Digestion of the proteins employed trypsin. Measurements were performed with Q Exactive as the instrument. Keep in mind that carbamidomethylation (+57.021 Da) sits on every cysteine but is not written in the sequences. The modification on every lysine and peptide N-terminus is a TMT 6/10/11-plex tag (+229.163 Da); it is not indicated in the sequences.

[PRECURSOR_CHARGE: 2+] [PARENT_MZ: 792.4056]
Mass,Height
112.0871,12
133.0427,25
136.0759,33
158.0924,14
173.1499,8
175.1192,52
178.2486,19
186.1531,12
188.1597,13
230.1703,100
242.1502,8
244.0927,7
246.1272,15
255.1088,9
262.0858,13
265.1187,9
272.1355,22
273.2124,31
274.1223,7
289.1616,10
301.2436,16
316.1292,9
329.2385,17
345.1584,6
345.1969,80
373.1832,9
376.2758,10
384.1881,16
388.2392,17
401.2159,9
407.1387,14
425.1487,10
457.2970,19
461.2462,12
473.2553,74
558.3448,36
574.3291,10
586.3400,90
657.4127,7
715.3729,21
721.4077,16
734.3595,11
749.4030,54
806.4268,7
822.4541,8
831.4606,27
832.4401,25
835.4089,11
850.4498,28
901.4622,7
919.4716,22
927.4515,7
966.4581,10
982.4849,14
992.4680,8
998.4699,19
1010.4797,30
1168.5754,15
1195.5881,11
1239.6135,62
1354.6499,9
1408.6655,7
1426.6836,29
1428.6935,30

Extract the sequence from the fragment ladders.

At charge 2+, a precursor m/z of 792.4056 gives a neutral mass of 1582.797 Da.

y series, read from the C-terminus, starting from water plus a proton (19.018):
y1 175.1192: +156.1014 = R
y2 289.1616: +114.0424 = N
y4 461.2462: +172.0846 = a gap (could be A + T, in either order)
y5 574.3291: +113.0829 = L/I
y6 734.3595: +160.0304 = C(+57.02)
y7 835.4089: +101.0494 = T
y8 998.4699: +163.0610 = Y
y10 1168.5754: +170.1055 = a gap (could be A + V, or G + L/I, in either order)
y11 1239.6135: +71.0381 = A
Taking the last y ion from MH+ leaves 344.19 = D with the terminal +229.16

b series | from N-terminus | start H+ (1.007):
b1 345.1969: +344.1896 = D with the terminal +229.16
b(n) 473.2553: +128.0584 = a gap (could be Q, or A + G, in either order)
b(n) 586.3400: +113.0847 = L/I
b(n) 749.4030: +163.0630 = Y
b(n) 850.4498: +101.0468 = T
b(n) 1010.4797: +160.0299 = C(+57.02)

b 473.2553 plus y 1168.5754 differs from the neutral mass plus two protons by 57.02 = G

So far the sequence reads DAGLYTCL{172.0846}NR, with masses in place of the unread parts. Each L may be isoleucine.

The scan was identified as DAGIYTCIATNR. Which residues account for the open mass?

AT weighs 172.085, for the gap of 172.0846.
The whole peptide comes to 1582.798 Da, against 1582.797 measured.

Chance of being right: 0.99
Peak assignments: Imm-R-NH3 112.0871, Imm-C(cam) 133.0427, Imm-Y 136.0759, y1-NH3 158.0924, y1 175.1192, intact tag 230.1703, int. AGI 242.1502, int. CI-CO 246.1272, int. TC 262.0858, int. YT 265.1187, y2-NH3 272.1355, int. CI 274.1223, y2 289.1616, int. CIA 345.1584, b1 345.1969, y3-NH3 373.1832, a2 388.2392, int. YTC-H2O 407.1387, int. YTC 425.1487, y4 461.2462, b3 473.2553, a4 558.3448, y5 574.3291, b4 586.3400, a5 721.4077, y6 734.3595, b5 749.4030, a6 822.4541, b6-H2O 832.4401, y7 835.4089, b6 850.4498, a7 982.4849, b7-H2O 992.4680, y8 998.4699, b7 1010.4797, y10 1168.5754, y11 1239.6135